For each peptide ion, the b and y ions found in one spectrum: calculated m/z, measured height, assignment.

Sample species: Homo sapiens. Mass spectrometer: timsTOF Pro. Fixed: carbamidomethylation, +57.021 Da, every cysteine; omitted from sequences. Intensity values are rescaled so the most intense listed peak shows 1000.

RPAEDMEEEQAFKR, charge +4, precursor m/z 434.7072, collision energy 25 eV
254.161; 216 b2,
303.214; 122 y2,
325.193; 290 y5(2+),
325.198; 199 b3,
389.714; 317 y6(2+),
450.282; 197 y3,
454.235; 173 y7(2+),
454.241; 173 b4,
518.757; 309 y8(2+),
521.319; 408 y4,
544.222; 115 b9(2+),
569.268; 1000 b5,
584.277; 43 y9(2+),
649.378; 209 y5,
700.308; 134 b6,
778.421; 240 y6,
829.351; 153 b7,
907.463; 300 y7,
958.393; 132 b8,
1036.506; 22 y8

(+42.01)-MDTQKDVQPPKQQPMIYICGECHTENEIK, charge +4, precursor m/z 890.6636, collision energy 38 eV
260.197; 807 y2,
390.133; 550 b3,
430.695; 1000 b7(2+),
503.282; 358 y4,
515.735; 862 y8(2+),
518.192; 495 b4,
608.767; 615 y10(2+),
688.782; 532 y11(2+),
733.373; 449 y6,
761.313; 578 b6,
783.883; 376 b13(2+),
826.856; 789 y13(2+),
860.382; 358 b7,
870.432; 725 y7,
883.398; 890 y14(2+),
897.929; 459 b15(2+),
988.440; 569 b8,
1030.462; 761 y8,
1036.003; 725 b17(2+),
1061.474; 578 y17(2+),
1125.503; 605 y18(2+),
1159.505; 542 y9,
1216.526; 495 y10,
1286.603; 688 y21(2+),
1376.557; 440 y11,
1652.704; 413 y13

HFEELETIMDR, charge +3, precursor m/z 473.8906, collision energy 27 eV
285.135; 590 b2,
290.146; 410 y2,
421.186; 1000 y3,
534.270; 453 y4,
543.220; 899 b4,
635.318; 432 y5,
656.304; 748 b5,
764.361; 417 y6

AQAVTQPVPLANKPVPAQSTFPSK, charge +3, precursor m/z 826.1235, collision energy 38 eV
271.140; 709 b3,
331.198; 718 y3,
370.208; 371 b4,
471.256; 460 b5,
478.266; 532 y4,
579.314; 742 y5,
599.315; 476 b6,
666.346; 452 y6,
736.399; 677 y14(2+),
794.404; 524 y7,
841.467; 468 y16(2+),
841.983; 557 b17(2+),
865.441; 323 y8,
939.528; 597 y18(2+),
962.494; 387 y9,
1054.081; 653 y20(2+),
1103.615; 1000 y21(2+),
1139.134; 548 y22(2+),
1158.615; 693 y11

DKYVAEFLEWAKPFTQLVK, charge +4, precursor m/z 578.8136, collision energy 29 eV
609.356; 595 y10(2+),
673.877; 975 y11(2+),
706.341; 975 b6,
832.493; 1000 y7,
853.409; 494 b7

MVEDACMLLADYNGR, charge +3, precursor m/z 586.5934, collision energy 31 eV
346.183; 538 y3,
360.159; 252 b3,
404.701; 408 y7(2+),
475.186; 271 b4,
509.247; 515 y4,
546.223; 206 b5,
624.274; 622 y5,
642.297; 38 y11(2+),
695.311; 1000 y6,
706.253; 294 b6,
808.395; 813 y7,
837.294; 38 b7,
921.479; 84 y8,
950.378; 355 b8,
1212.550; 221 y10

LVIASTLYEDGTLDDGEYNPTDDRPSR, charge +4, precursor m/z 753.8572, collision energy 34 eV
213.160; 372 b2,
258.156; 590 y4(2+),
326.244; 486 b3,
359.204; 448 y3,
397.281; 421 b4,
472.233; 355 y8(2+),
515.305; 475 y4,
529.255; 536 y9(2+),
585.361; 394 b6,
610.786; 508 y10(2+),
630.332; 350 y5,
675.308; 350 y11(2+),
698.445; 519 b7,
703.818; 235 y12(2+),
761.332; 606 y13(2+),
818.845; 1000 y14(2+),
861.508; 377 b8,
875.387; 372 y15(2+),
925.911; 355 y16(2+),
943.459; 590 y8,
954.422; 372 y17(2+),
990.551; 137 b9,
1011.935; 273 y18(2+),
1076.457; 475 y19(2+),
1157.988; 344 y20(2+),
1162.599; 361 b11,
1214.530; 262 y21(2+),
1265.054; 246 y22(2+)

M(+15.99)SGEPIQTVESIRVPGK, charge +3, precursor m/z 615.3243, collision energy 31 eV
235.075; 827 b2,
301.187; 423 y3,
378.740; 399 y7(2+),
400.255; 363 y4,
421.139; 423 b4,
443.261; 720 y8(2+),
492.795; 411 y9(2+),
518.192; 173 b5,
543.319; 637 y10(2+),
556.357; 774 y5,
607.349; 673 y11(2+),
631.276; 435 b6,
663.891; 54 y12(2+),
669.441; 220 y6,
712.417; 530 y13(2+),
756.473; 399 y7,
772.393; 476 b14(2+),
805.449; 524 y15(2+),
848.965; 1000 y16(2+),
885.515; 595 y8,
984.584; 262 y9,
1085.631; 500 y10,
1326.774; 292 y12

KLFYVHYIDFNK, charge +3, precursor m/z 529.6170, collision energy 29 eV
261.156; 328 y2,
394.726; 530 b6(2+),
400.203; 679 y6(2+),
408.224; 620 y3,
518.267; 657 y8(2+),
523.251; 821 y4,
552.318; 455 b4,
590.313; 664 b9(2+),
636.335; 672 y5,
651.386; 284 b5,
673.332; 545 y10(2+),
729.874; 634 y11(2+),
788.445; 202 b6,
799.398; 1000 y6,
1198.589; 567 y9

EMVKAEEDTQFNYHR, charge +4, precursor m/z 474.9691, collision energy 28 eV
295.146; 717 y4(2+),
312.178; 368 y2,
559.291; 453 b5,
589.284; 1000 y4,
688.333; 406 b6,
736.353; 915 y5

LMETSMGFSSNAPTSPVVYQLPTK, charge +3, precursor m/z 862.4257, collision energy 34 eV
245.132; 795 b2,
345.213; 957 y3,
374.174; 752 b3,
522.808; 598 y9(2+),
562.254; 444 b5,
566.324; 419 y10(2+),
665.374; 1000 y12(2+),
693.295; 419 b6,
700.893; 761 y13(2+),
749.419; 564 y6,
750.316; 359 b7,
844.946; 795 y16(2+),
848.488; 573 y7,
897.384; 504 b8,
946.991; 889 y18(2+),
947.556; 367 y8,
1012.512; 479 y19(2+),
1044.609; 453 y9,
1106.551; 718 y21(2+),
1131.641; 436 y10,
1185.491; 624 b11,
1256.529; 727 b12,
1329.741; 171 y12,
1454.629; 325 b14